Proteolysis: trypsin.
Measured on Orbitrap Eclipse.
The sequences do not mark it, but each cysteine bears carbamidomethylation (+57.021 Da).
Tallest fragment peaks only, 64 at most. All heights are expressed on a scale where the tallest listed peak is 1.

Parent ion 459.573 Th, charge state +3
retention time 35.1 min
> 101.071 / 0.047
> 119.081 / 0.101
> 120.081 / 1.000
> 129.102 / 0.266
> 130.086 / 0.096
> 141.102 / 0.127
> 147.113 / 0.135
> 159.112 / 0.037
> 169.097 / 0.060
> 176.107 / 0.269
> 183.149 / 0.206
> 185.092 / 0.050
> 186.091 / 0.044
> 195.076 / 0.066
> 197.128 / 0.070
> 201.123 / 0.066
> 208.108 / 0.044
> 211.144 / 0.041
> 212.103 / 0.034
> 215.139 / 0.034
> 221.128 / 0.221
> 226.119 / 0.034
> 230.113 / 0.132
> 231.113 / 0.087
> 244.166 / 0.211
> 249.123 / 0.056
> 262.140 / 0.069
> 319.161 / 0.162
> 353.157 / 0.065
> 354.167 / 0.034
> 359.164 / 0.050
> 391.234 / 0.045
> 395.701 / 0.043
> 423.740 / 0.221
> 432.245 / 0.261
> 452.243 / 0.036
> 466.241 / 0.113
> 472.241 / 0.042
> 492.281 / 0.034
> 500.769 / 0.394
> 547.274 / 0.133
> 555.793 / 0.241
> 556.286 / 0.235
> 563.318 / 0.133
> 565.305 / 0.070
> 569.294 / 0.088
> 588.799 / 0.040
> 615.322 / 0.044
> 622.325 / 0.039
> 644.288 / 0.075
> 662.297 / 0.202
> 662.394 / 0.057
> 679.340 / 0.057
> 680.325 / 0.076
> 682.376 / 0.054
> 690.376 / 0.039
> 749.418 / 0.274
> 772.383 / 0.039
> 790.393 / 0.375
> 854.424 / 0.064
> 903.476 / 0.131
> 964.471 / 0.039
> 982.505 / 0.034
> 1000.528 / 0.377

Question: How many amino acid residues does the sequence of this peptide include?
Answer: 12 amino acid residues.

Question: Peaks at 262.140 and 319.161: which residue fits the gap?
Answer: The gap comes to 57.021. The residue that fits is glycine (G), residue mass 57.021.

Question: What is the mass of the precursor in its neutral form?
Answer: A neutral mass of 1375.697 Da follows from (m/z − 1.00728) × 3.

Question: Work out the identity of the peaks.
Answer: 147.113 y1 +K, 262.140 y2 +D, 319.161 y3 +G, 432.245 y4 +I, 547.274 y5 +D, 662.297 y6 +D, 790.393 y7 +K, 395.701 y7^2+, 903.476 y8 +I, 452.243 y8^2+, 1000.528 y9 +P, 500.769 y9^2+, 615.322 y11^2+ +TQ, 249.123 b2 +FT, 129.102 y1-18, 130.086 y1-17, 644.288 y6-18, 772.383 y7-18, 555.793 y10-18^2+, 556.286 y10-17^2+, 231.113 b2-18, 221.128 a2, 183.149 int. PI-28, 211.144 int. PI, 212.103 int. TQ-18, 226.119 int. QP, 230.113 int. TQ, 472.241 int. IKDD, 569.294 int. PIKDD, 682.376 int. PIKDDI, 101.071 Imm-Q, 120.081 Imm-F

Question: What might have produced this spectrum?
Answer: FTQPIKDDIGDK
Probability correct: 99%
Another precursor seems to contribute: APSVATFPK, 2+, precursor 459.26. Ions: 169.097 b2, 244.166 y2, 391.234 y3, 492.281 y4, 563.318 y5, 749.418 y7